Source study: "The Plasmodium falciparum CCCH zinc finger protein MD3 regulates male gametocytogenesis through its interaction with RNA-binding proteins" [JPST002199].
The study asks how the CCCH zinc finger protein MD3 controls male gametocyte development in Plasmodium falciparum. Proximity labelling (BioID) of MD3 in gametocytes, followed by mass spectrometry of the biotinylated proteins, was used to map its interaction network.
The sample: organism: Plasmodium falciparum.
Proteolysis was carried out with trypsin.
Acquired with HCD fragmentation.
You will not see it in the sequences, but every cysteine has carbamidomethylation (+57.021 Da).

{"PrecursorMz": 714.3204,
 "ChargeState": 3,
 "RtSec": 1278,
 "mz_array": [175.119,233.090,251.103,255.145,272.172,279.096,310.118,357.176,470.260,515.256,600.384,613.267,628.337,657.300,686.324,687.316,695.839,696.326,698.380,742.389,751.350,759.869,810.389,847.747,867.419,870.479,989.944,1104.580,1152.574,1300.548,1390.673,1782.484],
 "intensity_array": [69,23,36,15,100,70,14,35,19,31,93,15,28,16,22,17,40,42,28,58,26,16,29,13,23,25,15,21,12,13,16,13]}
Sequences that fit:
1) YDENTQGNDSFKNINEPR, confident
Theoretical neutral mass: 2139.9457 Da | Error: -3.0 ppm | Share of listed intensity explained: 64% | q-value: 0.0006 | Precursor neutral mass: 2139.939 Da | Residues whose order the peaks leave open: Y1-D2, G7-D9, S10-F11, N15-E16
Assignments: [(272.172, "y2"), (279.096, "b2"), (175.119, "y1"), (742.389, "y6"), (695.839, "y12++"), (251.103, "a2"), (357.176, "internal INE"), (515.256, "y4"), (810.389, "y14++"), (628.337, "y5"), (751.350, "y13-NH3++"), (870.479, "y7"), (867.419, "y15++"), (1104.580, "y9"), (1390.673, "y12"), (759.869, "y13++"), (255.145, "y2-NH3")]